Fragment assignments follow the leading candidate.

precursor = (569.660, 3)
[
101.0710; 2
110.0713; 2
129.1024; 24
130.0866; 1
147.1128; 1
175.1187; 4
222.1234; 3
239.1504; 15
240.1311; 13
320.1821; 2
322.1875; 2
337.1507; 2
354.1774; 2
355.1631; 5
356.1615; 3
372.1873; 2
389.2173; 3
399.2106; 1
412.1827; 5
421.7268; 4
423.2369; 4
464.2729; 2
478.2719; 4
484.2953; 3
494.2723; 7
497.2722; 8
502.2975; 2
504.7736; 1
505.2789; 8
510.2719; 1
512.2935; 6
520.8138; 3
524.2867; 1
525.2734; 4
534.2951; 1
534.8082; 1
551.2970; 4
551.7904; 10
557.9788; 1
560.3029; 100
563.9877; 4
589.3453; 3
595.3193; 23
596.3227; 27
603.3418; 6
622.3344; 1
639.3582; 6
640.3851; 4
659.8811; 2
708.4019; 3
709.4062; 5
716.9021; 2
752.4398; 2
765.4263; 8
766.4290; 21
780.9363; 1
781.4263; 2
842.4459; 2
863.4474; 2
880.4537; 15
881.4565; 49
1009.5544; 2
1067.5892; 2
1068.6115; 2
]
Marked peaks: Imm-Q = 101.0710; Imm-H = 110.0713; y1-H2O = 129.1024; y1-NH3 = 130.0866; y1 = 147.1128; y5^2+ = 320.1821; y3-NH3 = 372.1873; y3 = 389.2173; b4 = 399.2106; b8^2+ = 421.7268; b9^2+ = 478.2719; a5 = 484.2953; y4 = 502.2975; b5 = 512.2935; y9^2+ = 534.2951; b10^2+ = 534.8082; parent-NH3^3+ = 563.9877; y10-H2O^2+ = 589.3453; b11^2+ = 603.3418; y5-NH3 = 622.3344; y5 = 639.3582; b6 = 640.3851; b12^2+ = 659.8811; b13-NH3^2+ = 708.4019; b7-H2O = 709.4062; b13^2+ = 716.9021; y6 = 752.4398; b14^2+ = 780.9363; b8 = 842.4459; y9 = 1067.5892; b10 = 1068.6115
Ranked matches:
  RANGLKSDLIHINQK (99%)
Backbone bonds with an ion: 10 of 14; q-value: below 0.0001; Source protein: Peptidoglycan-binding LysM (Amuc_0821, B2UQB9); Residues: 143-157; Protein's organism: Akkermansia muciniphila; Neutral mass: 1705.958 Da
Probable co-eluting peptide: QKDGITATFR, charge 2, m/z 568.81; its peaks: y1 = 175.1187; y2 = 322.1875; y3 = 423.2369; y4 = 494.2723; y5 = 595.3193; y7 = 765.4263; y8 = 880.4537

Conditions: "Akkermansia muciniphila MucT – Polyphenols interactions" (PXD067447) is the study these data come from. Sample origin: Akkermansia muciniphila ATCC BAA-835. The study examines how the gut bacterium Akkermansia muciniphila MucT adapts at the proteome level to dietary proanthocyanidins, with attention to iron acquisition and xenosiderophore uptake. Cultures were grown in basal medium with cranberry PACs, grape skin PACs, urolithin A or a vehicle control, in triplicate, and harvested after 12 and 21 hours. The sample: strain: MucT (ATCC BAA-835); material: cells; medium: basal medium; treatment: vehicle control; time: 12 h. Digestion protease: trypsin. Fragmentation by HCD; spectra measured on Orbitrap Exploris 480.